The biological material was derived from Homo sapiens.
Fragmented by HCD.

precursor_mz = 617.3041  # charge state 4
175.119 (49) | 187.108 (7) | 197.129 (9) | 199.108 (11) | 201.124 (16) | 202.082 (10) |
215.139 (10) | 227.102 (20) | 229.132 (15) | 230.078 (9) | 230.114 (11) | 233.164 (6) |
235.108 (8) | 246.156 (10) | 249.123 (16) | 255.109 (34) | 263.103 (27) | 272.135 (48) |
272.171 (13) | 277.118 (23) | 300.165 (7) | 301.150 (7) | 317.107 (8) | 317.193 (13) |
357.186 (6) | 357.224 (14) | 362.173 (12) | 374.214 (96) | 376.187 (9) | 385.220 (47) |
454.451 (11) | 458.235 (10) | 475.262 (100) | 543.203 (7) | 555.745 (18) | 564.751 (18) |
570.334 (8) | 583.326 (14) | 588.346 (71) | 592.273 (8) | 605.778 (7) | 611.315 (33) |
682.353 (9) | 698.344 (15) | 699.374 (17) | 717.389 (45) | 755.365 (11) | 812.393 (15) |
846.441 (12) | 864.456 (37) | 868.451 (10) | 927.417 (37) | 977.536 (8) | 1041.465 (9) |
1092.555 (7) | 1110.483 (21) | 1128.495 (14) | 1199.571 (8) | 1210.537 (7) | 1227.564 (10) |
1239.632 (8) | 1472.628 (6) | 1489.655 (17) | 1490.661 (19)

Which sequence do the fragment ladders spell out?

A neutral mass of 2465.187 Da follows from the precursor at m/z 617.3041 with charge 4+.

y series, read from the C-terminus, beginning at water plus a proton (19.018):
y1 175.119: +156.101 = R
y2 246.156: +71.037 = A
y3 317.193: +71.037 = A
y4 374.214: +57.021 = G
y5 475.262: +101.048 = T
y6 588.346: +113.084 = L/I
y7 717.389: +129.043 = E
y8 864.456: +147.067 = F
y9 977.536: +113.080 = L/I
y11 1239.632: +262.096 = a gap (could be D + F, or M + M, in either order)
Interval from the last y ion to the full peptide (MH+): 1226.56 = a stretch that the mass alone does not identify

Reading from the N-terminal end, the b series starts at a proton (1.007):
b2 272.135: +271.128 = a gap (could be D + R, in either order)
b3 385.220: +113.085 = L/I
b5 611.315: +226.095 = a gap (could be E + P, in either order)
b6 698.344: +87.029 = S
b7 755.365: +57.021 = G
b8 812.393: +57.028 = G
b9 927.417: +115.024 = D
b10 1041.465: +114.048 = N
b11 1128.495: +87.030 = S
b12 1227.564: +99.069 = V
b14 1489.655: +262.091 = a gap (could be D + F, or M + M, in either order)

So far the sequence reads [271.128 Da]L[226.095 Da]SGGDNSV[262.091 Da]LFELTGAAR, with masses in place of the unread parts. Each L may be isoleucine.

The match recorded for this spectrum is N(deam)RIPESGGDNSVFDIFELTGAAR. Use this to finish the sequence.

N(deam)R accounts for the 271.128 gap (calc. 271.128).
PE accounts for the 226.095 gap (calc. 226.095).
FD accounts for the 262.091 gap (calc. 262.095).
Peptide mass: 2465.182 Da (calculated).

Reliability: 0.99
Peak annotations: 475.262 y5 | 374.214 y4 | 588.346 y6 | 175.119 y1 | 272.135 b2 | 385.220 b3 | 717.389 y7 | 864.456 y8 | 927.417 b9 | 255.109 b2-NH3 | 611.315 b5 | 263.103 int. FD | 277.118 int. FE | 1110.483 b11-H2O | 227.102 int. PE | 1490.661 b14 iso1 | 555.745 b11-H2O++ | 564.751 b11++ | 1489.655 b14 | 699.374 y7-H2O | 249.123 int. FE-CO | 229.132 y2-NH3 | 812.393 b8 | 698.344 b6 | 357.224 a3 | 1128.495 b11 | 317.193 y3 | 362.173 int. VFD | 846.441 y8-H2O | 230.114 int. TGA | 199.108 int. PE-CO | 755.365 b7 | 215.139 int. LT | 246.156 y2 | 458.235 y5-NH3 | 1227.564 b12 | 202.082 int. NS | 1041.465 b10 | 230.078 int. DN | 197.129 int. LT-H2O | 376.187 int. FDI | 1239.632 y11 | 1199.571 a12 | 977.536 y9 | 235.108 int. FD-CO | 570.334 y6-H2O | 317.107 int. DNS | 301.150 int. NSV | 1210.537 b12-NH3 | 543.203 int. PESGGD | 187.108 int. SV | 300.165 y3-NH3 | 357.186 y4-NH3 | 1472.628 b14-NH3